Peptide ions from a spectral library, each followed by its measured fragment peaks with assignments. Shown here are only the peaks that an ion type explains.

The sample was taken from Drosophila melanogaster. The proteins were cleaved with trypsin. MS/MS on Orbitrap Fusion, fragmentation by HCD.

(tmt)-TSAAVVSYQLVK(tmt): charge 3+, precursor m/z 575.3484
136.075; 452 imm Y
169.097; 38 internal-VS-H2O
187.107; 21 internal-VS
214.155; 25 internal-QL-CO
223.107; 187 internal-SY-CO
230.170; 163 intact tag
242.149; 19 internal-QL
251.102; 76 internal-SY
292.128; 102 internal-YQ
331.217; 28 b1+
359.248; 14 y1-NH3+
376.275; 635 y1+
379.160; 42 internal-SYQ
418.249; 32 b2+
461.291; 24 a3+
475.343; 780 y2+
489.286; 167 b3+
532.328; 60 a4+
560.323; 901 b4+
588.427; 523 y3+
631.396; 94 a5+
659.391; 999 b5+
698.476; 26 y4-H2O+
699.458; 145 y4-NH3+
716.485; 194 y4+
730.465; 25 a6+
758.459; 348 b6+
817.497; 16 a7+
827.481; 385 b7-H2O+
845.491; 272 b7+
879.549; 57 y5+
949.553; 17 y6-NH3+
966.580; 60 y6+
980.561; 13 a8+
990.543; 55 b8-H2O+
1008.556; 20 b8+
1136.612; 29 b9+
Confidence: 0.99

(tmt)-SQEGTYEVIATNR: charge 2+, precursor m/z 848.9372
136.076; 179 imm Y
158.092; 94 y1-NH3+
175.119; 460 y1+
216.098; 67 internal-TN
230.170; 954 intact tag
272.135; 247 y2-NH3+
289.162; 113 y2+
289.207; 215 a1+
293.113; 161 internal-YE
317.202; 415 b1+
373.183; 113 y3-NH3+
390.209; 123 y3+
417.265; 162 a2+
427.250; 60 b2-H2O+
444.220; 104 y4-NH3+
445.260; 310 b2+
461.246; 231 y4+
546.308; 233 a3+
574.303; 349 b3+
574.330; 157 y5+
631.325; 192 b4+
673.399; 370 y6+
704.378; 130 a5+
714.362; 152 b5-H2O+
732.372; 479 b5+
802.442; 119 y7+
839.934; 188 prec-H2O++
840.431; 237 prec-NH3++
867.441; 96 a6+
895.436; 323 b6+
965.505; 140 y8+
996.484; 131 a7+
1024.478; 999 b7+
1066.552; 73 y9+
1095.552; 71 a8+
1123.552; 570 b8+
1236.632; 147 b9+
1252.617; 157 y11+
1307.668; 65 b10+
1380.675; 106 y12+
Confidence: 0.99

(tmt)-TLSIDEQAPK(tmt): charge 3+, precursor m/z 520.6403
201.124; 11 internal-LS
217.082; 47 internal-DE-CO
229.119; 29 internal-ID
230.170; 161 intact tag
237.168; 256 y2++
240.098; 64 internal-EQ-H2O
245.077; 132 internal-DE
258.109; 16 internal-EQ
303.223; 12 a1+
316.151; 17 internal-SID
331.218; 63 b1+
355.125; 18 internal-DEQ-H2O
373.136; 15 internal-DEQ
376.276; 361 y1+
416.308; 19 a2+
444.303; 127 b2+
473.329; 999 y2+
503.340; 24 a3+
513.325; 97 b3-H2O+
526.356; 11 y3-H2O+
531.335; 405 b3+
544.367; 129 y3+
616.425; 54 a4+
626.409; 66 b4-H2O+
644.420; 209 b4+
655.398; 31 y4-NH3+
672.426; 16 y4+
741.435; 13 b5-H2O+
759.446; 593 b5+
860.495; 44 a6+
888.489; 177 b6+
988.553; 17 a7+
1016.548; 54 b7+
Confidence: 0.99